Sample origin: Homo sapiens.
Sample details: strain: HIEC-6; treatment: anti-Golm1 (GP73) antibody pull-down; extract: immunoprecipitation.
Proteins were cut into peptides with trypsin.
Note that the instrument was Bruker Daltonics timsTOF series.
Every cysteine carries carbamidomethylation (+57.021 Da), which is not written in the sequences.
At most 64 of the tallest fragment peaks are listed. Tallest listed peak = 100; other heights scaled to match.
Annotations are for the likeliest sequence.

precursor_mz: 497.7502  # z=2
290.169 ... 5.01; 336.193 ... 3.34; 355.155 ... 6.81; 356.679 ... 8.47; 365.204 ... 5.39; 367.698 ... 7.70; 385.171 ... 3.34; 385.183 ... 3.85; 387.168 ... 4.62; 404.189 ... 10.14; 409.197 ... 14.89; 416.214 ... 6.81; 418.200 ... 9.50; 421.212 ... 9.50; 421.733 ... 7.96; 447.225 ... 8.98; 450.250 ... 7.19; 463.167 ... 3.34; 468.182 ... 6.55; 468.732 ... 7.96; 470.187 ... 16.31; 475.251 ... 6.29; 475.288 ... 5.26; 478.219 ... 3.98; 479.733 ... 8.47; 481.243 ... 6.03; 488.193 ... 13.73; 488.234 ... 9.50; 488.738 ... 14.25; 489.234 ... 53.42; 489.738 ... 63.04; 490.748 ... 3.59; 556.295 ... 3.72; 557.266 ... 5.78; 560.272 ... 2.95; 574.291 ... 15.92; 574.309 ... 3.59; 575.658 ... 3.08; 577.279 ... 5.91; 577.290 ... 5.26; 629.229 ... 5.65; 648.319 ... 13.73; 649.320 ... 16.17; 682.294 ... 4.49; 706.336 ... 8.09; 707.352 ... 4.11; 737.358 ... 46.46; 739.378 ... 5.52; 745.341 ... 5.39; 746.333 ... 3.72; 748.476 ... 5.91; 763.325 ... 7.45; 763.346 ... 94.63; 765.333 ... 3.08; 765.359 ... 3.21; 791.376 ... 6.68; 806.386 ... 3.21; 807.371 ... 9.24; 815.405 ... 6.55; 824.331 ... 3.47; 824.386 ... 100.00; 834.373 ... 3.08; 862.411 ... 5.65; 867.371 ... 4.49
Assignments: 418.20 [y3 +ENR], 574.29 [y5 +GV], 737.36 [y6 +Y], 824.39 [y7 +S], 421.21 [b3 +(+42.01)-KSY], 478.22 [b4 +G], 577.29 [b5 +V], 706.34 [b6 +E], 557.27 [y5-NH3], 806.39 [y7-H2O], 807.37 [y7-NH3], 404.19 [y7-NH3 2+], 560.27 [b5-NH3], 488.74 [p-H2O 2+], 489.23 [p-NH3 2+], 489.74 [p-NH3 2+ M+1]
Ranking:
#1 (+42.01)-KSYGVENR | 0.75
#2 K(+42.01)SYGVENR | 0.15
Protein: Retinoic acid-induced protein 3 (GPRC5A, Q8NFJ5)
Species: Homo sapiens